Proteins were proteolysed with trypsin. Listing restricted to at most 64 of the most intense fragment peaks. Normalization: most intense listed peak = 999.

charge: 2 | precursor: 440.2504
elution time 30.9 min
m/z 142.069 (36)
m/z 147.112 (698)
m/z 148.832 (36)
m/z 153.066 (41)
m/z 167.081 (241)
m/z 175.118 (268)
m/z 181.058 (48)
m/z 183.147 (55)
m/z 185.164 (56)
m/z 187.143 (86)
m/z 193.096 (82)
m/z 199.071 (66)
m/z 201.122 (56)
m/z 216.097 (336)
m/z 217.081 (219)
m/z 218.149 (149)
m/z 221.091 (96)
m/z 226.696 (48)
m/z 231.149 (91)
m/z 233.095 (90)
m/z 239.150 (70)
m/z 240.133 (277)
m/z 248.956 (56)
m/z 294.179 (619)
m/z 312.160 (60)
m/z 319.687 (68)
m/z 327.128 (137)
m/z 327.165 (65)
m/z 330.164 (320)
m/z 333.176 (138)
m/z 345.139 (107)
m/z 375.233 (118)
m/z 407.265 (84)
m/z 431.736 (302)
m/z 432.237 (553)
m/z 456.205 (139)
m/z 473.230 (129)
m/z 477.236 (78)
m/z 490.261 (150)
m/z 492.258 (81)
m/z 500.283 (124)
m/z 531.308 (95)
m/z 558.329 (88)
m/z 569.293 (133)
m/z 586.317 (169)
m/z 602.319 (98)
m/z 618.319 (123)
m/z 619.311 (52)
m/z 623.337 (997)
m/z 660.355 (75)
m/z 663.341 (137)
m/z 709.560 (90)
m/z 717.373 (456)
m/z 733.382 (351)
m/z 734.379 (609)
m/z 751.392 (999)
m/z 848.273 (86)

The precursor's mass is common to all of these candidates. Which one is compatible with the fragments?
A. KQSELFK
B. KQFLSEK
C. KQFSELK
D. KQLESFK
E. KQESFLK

A, namely KQSELFK. Matched b and y ion counts: 8 for A, 4 for B, 4 for C, 6 for D and 6 for E.

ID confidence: confident
Annotation: 147.112 y1 | 199.071 internal SE-H2O | 216.097 internal QS | 217.081 internal SE | 239.150 b2-H2O | 240.133 b2-NH3 | 294.179 y2 | 327.128 internal QSE-H2O | 327.165 b3-NH3 | 330.164 internal SEL | 345.139 internal QSE | 407.265 y3 | 431.736 p-NH3 2+ | 456.205 b4-NH3 | 473.230 b4 | 569.293 b5-NH3 | 586.317 b5 | 623.337 y5 | 733.382 b6 | 751.392 y6